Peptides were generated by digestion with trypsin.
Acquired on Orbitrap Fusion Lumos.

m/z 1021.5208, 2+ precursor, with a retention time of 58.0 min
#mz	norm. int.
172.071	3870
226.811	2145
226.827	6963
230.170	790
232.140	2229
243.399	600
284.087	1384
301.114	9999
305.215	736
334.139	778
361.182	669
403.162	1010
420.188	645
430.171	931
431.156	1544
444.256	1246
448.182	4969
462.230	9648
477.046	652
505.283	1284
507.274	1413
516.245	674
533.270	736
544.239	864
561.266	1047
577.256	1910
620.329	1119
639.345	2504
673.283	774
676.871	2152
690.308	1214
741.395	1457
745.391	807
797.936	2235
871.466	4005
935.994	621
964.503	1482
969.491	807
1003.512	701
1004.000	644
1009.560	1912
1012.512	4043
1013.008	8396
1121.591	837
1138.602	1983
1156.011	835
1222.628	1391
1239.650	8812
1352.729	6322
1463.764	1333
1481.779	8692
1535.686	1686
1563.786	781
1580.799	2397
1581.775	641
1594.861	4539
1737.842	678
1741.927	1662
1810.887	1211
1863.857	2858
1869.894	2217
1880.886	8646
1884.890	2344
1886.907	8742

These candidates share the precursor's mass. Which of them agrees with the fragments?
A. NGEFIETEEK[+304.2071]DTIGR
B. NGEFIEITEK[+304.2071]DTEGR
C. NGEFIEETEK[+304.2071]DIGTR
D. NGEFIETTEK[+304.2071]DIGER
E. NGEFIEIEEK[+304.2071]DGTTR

NGEFIEITEK[+304.2071]DTEGR (B). Tally of matched b and y ions: 17 for A, 25 for B, 15 for C, 16 for D and 17 for E.

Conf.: secure, 99%
Explained peaks: [(232.140, "y2"), (361.182, "y3"), (462.230, "y4"), (577.256, "y5"), (1009.560, "y6"), (1138.602, "y7"), (1239.650, "y8"), (620.329, "y8 2+"), (1352.729, "y9"), (676.871, "y9 2+"), (1481.779, "y10"), (741.395, "y10 2+"), (1594.861, "y11"), (797.936, "y11 2+"), (1741.927, "y12"), (871.466, "y12 2+"), (935.994, "y13 2+"), (964.503, "y14 2+"), (172.071, "b2"), (301.114, "b3"), (448.182, "b4"), (561.266, "b5"), (690.308, "b6"), (1580.799, "b11"), (1810.887, "b13"), (1222.628, "y8-NH3"), (1463.764, "y10-H2O"), (284.087, "b3-NH3"), (430.171, "b4-H2O"), (431.156, "b4-NH3"), (544.239, "b5-NH3"), (673.283, "b6-NH3"), (1563.786, "b11-NH3"), (420.188, "a4"), (533.270, "a5"), (1012.512, "p-H2O 2+"), (1013.008, "p-NH3 2+"), (334.139, "internal GEF"), (305.215, "cleaved tag")]